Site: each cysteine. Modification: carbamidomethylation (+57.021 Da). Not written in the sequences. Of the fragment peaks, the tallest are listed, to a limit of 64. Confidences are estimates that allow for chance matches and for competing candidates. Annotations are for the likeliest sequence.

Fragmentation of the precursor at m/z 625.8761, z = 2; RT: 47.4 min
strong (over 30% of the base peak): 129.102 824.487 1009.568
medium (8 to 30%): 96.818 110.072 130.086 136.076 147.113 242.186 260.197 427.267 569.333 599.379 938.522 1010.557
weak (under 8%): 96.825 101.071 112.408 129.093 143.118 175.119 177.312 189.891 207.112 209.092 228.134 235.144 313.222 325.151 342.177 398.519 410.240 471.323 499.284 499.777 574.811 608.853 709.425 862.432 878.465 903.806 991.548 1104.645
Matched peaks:
147.11: y1
260.20: y2
599.38: y5
824.49: y7
938.52: y8
1009.57: y9
569.33: y10²⁺
242.19: b2
313.22: b3
427.27: b4
878.47: b8
991.55: b9
1104.65: b10
129.10: y1-H2O
130.09: y1-NH3
709.43: y6-H2O
410.24: b4-NH3
101.07: Q immonium
Shortlist:
- LKANPQPELLK (confidence 99%)
Modifications: none
Formula: C57H99N15O16
Intensity explained: 73%
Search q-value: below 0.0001
Protein match: Aspartate carbamoyltransferase catalytic subunit (pyrB, P0A788)
Neutral mass: 1249.738 Da
Residues whose order the peaks leave open: P5-Q6, P7-E8

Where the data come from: The analysed material came from Escherichia coli. SDT lysis at 95 °C, FASP tryptic digestion; 400 ng peptides on a C18 precolumn and 50 cm PepMap C18 EASY-Spray column, 140 min gradient, Q Exactive Plus, MS1 resolution 70,000. Sample details: strain: K-12; material: cell pellet; medium: M9 minimal medium with glucose. Peptides were produced with trypsin as the protease. The mass spectrometer used was Q Exactive Plus, with HCD as the fragmentation method.